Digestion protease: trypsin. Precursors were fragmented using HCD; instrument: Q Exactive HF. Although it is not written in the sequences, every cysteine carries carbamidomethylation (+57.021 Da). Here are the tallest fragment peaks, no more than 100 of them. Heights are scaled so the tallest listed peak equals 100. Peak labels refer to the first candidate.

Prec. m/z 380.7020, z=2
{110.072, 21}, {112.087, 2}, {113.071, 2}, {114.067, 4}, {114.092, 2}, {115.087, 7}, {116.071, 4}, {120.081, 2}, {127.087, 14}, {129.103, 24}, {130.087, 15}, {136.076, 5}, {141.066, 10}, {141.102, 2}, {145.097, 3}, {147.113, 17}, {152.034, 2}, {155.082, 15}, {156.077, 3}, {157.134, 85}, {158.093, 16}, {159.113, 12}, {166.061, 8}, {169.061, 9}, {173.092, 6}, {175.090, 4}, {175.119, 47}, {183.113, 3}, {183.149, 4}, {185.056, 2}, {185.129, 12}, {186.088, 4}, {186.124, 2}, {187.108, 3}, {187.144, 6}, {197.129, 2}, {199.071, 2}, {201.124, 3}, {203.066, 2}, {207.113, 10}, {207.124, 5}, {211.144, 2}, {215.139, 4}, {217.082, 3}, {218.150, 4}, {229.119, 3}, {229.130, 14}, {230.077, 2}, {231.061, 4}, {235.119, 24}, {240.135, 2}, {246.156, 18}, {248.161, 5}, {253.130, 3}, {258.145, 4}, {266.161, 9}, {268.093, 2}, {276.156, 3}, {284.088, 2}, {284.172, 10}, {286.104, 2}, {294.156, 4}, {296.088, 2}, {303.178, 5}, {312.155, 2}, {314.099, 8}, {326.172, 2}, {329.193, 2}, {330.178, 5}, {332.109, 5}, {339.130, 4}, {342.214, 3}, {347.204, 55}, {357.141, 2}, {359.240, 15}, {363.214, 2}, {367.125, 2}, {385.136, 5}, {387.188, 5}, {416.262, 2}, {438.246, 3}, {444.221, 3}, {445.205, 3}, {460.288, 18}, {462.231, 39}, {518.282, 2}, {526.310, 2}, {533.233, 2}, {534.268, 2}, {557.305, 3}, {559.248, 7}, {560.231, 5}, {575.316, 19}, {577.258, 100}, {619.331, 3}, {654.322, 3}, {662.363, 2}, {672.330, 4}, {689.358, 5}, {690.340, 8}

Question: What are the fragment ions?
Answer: 112.087 -> immonium R-NH3; 158.093 -> a2; 169.061 -> b2-NH3; 175.119 -> y1; 186.088 -> b2; 229.130 -> y2-NH3; 246.156 -> y2; 284.088 -> b3-NH3; 342.214 -> y3-NH3; 359.240 -> y3; 385.136 -> b4-NH3; 460.288 -> y4; 557.305 -> y5-H2O; 575.316 -> y5; 672.330 -> y6-NH3; 689.358 -> y6

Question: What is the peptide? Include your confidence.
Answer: ANDTLAR - very high

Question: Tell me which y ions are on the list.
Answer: y1, y2, y3, y4, y5 and y6.

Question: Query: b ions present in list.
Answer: b2.